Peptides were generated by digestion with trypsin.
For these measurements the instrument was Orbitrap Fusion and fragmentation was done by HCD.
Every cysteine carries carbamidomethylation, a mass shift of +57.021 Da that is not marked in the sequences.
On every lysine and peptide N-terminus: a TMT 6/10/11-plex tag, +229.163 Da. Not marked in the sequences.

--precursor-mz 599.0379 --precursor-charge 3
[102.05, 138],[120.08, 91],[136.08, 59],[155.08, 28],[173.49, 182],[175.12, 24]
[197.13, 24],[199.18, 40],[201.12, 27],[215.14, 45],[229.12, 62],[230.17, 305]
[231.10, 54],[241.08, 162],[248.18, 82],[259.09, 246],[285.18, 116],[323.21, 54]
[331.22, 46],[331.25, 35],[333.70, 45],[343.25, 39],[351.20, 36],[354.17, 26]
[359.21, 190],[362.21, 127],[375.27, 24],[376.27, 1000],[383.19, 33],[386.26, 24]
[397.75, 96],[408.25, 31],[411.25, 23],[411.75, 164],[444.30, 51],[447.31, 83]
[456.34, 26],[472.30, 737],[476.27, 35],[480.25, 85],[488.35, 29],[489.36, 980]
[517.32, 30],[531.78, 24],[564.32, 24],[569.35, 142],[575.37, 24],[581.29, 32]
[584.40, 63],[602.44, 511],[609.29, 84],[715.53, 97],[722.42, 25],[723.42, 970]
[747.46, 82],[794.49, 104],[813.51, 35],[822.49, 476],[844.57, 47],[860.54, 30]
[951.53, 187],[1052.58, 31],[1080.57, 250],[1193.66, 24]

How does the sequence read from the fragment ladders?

Precursor record: m/z 599.0379 | charge 3+ | neutral mass 1794.092 Da.

The y-ion series, read from the C-terminus, with a start of 19.018 (water plus a proton):
y1 376.27: +357.25 = K(+229.16)
y2 489.36: +113.09 = L/I
y3 602.44: +113.08 = L/I
y4 715.53: +113.09 = L/I
y5 844.57: +129.04 = E
Interval from the last y ion to the full peptide (MH+): 950.53 = a gap that this step does not resolve

b ladder (N-terminus first), start = proton (1.007):
b1 359.21: +358.20 = E with the terminal +229.16
b2 472.30: +113.09 = L/I
b3 569.35: +97.05 = P
b5 723.42: +154.07 = possibly G + P
b6 822.49: +99.07 = V
b7 951.53: +129.04 = E
b8 1080.57: +129.04 = E
b9 1193.66: +113.09 = L/I
Remainder from the last b ion to MH+ minus water: 583.43 = a gap that this step does not resolve

Combined: ELP{154.07}VEELLLK. These steps give only the mass of each gap. I and L are not distinguished.

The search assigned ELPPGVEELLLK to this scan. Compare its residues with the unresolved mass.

The gap of 154.07 is PG, calculated 154.074.
The peptide's calculated mass is 1794.091 Da.

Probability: 99%
Peak identities: [(102.05, "immonium E"), (155.08, "int PG"), (201.12, "int VE-CO"), (229.12, "int VE"), (230.17, "intact tag"), (231.10, "int EE-CO"), (241.08, "int EE-H2O"), (259.09, "int EE"), (331.22, "a1"), (351.20, "int PPGV"), (359.21, "b1"), (376.27, "y1"), (383.19, "int PGVE"), (444.30, "a2"), (472.30, "b2"), (480.25, "int PPGVE"), (489.36, "y2"), (569.35, "b3"), (602.44, "y3"), (609.29, "int PPGVEE"), (715.53, "y4"), (723.42, "b5"), (794.49, "a6"), (822.49, "b6"), (844.57, "y5"), (951.53, "b7"), (1052.58, "a8"), (1080.57, "b8"), (1193.66, "b9")]